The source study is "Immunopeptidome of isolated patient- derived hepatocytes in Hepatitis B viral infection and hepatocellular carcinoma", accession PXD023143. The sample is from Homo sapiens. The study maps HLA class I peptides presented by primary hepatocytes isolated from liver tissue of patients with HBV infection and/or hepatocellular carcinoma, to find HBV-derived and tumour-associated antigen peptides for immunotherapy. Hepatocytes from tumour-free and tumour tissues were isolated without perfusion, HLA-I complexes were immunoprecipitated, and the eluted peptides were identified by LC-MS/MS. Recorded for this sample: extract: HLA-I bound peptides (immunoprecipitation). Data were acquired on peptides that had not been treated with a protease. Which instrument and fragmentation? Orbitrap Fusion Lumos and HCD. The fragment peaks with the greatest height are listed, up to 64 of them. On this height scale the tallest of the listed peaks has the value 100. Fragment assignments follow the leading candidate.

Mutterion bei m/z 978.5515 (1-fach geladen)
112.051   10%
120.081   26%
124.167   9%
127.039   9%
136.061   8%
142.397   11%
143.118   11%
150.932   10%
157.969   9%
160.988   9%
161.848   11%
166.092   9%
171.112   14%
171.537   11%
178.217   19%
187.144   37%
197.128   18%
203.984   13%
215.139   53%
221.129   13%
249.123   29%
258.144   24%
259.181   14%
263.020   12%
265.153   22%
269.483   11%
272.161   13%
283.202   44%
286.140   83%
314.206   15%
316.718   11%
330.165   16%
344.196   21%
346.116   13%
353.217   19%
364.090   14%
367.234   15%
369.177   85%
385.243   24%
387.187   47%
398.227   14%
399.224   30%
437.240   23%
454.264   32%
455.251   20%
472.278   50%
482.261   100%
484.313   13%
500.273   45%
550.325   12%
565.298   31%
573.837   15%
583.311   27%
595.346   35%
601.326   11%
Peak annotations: {"265.153": "y2 +FV", "215.139": "b2 +TL", "330.165": "b3 +D", "387.187": "b4 +G", "500.273": "b5 +L", "369.177": "b4-18", "482.261": "b5-18", "595.346": "b6-18", "187.144": "a2", "472.278": "a5", "286.140": "internal LDG", "385.243": "internal GLLT", "399.224": "internal LDGL", "120.081": "immonium F"}
Best hit: TLDGLLTFV - confident
Calculated mass: 977.5433 Da
Cleavages seen: 5 of 8
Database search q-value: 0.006
Source protein: Leukocyte immunoglobulin-like receptor subfamily B member 5 (LILRB5, O75023)
Residues: 146-154
Taxon: Homo sapiens
Precursor neutral mass: 977.544 Da
Order not fixed by the main ion series: T1-L2, L6-T7, F8-V9